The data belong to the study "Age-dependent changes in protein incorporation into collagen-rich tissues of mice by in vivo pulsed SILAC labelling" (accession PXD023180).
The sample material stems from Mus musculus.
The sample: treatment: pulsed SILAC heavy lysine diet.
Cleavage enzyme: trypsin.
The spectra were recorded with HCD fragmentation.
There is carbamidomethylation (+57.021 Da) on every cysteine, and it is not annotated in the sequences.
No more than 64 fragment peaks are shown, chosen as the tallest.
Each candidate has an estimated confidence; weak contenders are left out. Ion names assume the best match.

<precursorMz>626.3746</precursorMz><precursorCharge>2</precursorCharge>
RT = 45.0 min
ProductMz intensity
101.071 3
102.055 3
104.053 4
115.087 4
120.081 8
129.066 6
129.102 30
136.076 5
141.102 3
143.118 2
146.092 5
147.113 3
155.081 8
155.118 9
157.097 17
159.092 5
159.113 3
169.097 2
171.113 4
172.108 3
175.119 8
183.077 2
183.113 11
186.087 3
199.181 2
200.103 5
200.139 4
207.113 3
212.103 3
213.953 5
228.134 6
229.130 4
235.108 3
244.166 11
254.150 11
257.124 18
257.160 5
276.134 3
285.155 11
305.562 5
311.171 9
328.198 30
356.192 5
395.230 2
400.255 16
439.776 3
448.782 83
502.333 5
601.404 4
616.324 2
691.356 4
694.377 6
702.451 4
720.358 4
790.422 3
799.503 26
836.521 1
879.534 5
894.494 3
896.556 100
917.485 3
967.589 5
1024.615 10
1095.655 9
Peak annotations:
175.12 → y1
502.33 → y4
601.40 → y5
702.45 → y6
799.50 → y7
400.26 → y7 2+
896.56 → y8
448.78 → y8 2+
967.59 → y9
1024.62 → y10
1095.66 → y11
157.10 → b2
228.13 → b3
285.16 → b4
356.19 → b5
879.53 → y8-NH3
439.78 → y8-H2O 2+
129.10 → a2
200.14 → a3
257.16 → a4
328.20 → a5
101.07 → int. AG-CO
129.07 → int. AG
141.10 → int. AP-CO
143.12 → int. VA-CO
169.10 → int. AP
171.11 → int. VA
200.10 → int. AGA
395.23 → int. PPTV
Top candidate: GVAGAPPTVTLLR
Match confidence: 99%
Runners-up: -
Molecular formula: C56H98N16O16
Precursor mass error: -0.0 ppm
Share of listed intensity explained: 70%
Backbone bonds with an ion: 9 of 12
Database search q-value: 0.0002
Protein: Prolow-density lipoprotein receptor-related protein 1 (Lrp1, Q91ZX7)